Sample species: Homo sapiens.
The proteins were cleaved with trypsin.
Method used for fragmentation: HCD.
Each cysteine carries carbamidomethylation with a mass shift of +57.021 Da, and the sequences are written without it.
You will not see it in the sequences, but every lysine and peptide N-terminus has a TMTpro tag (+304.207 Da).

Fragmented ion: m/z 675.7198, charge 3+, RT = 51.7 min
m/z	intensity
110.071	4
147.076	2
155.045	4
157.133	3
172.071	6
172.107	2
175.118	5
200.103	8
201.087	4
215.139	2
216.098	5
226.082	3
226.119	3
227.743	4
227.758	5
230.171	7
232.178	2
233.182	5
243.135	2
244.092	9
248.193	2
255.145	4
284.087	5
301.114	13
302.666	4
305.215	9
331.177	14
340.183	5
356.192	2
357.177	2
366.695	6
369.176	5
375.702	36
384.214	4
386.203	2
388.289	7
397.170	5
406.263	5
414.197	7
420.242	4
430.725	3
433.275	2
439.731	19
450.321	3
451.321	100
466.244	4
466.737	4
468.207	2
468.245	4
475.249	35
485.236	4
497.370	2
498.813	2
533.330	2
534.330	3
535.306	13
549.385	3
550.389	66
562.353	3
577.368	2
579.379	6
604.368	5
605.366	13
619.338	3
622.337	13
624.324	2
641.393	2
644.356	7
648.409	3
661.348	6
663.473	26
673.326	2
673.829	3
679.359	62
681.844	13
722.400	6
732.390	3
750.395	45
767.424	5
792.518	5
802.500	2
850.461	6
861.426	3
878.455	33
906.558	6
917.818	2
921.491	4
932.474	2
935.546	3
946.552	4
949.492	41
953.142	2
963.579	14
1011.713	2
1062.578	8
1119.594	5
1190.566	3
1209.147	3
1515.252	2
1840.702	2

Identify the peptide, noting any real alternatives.
TESGAQALGNELVK
Confidence in the match: 0.99

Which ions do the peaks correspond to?
- y1, 451.32
- y2, 550.39
- b4, 679.36
- b5, 750.40
- b7, 949.49
- b6, 878.46
- y3, 663.47
- y6, 963.58
- b2, 535.31
- internal GNE, 301.11
- b3, 622.34
- internal NE, 244.09
- whole tag, 305.22
- internal AQ, 200.10
- b8, 1062.58
- internal LGNE, 414.20
- b4-H2O, 661.35
- a5, 722.40
- a6, 850.46
- internal GN, 172.07
- y5, 906.56
- b9, 1119.59
- internal SGA, 216.10
- b1, 406.26
- y4, 792.52
- y6-NH3, 946.55
- a7, 921.49
- internal NE-H2O, 226.08
- b6-NH3, 861.43
- b5-H2O, 732.39
- b7-NH3, 932.47
- internal NEL, 357.18
- internal EL-CO, 215.14
- internal AQ-CO, 172.11
- internal ALGN, 356.19
- internal EL, 243.14

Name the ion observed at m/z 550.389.
Identity of m/z 550.389: y2 - the last 2 residues (VK), charge 1+.

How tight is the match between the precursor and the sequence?
The calculated m/z comes out at 675.7206, for an error of -1.2 ppm.

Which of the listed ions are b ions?
b1, b2, b3, b4, b5, b6, b7, b8 and b9.

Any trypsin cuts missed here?
There are none.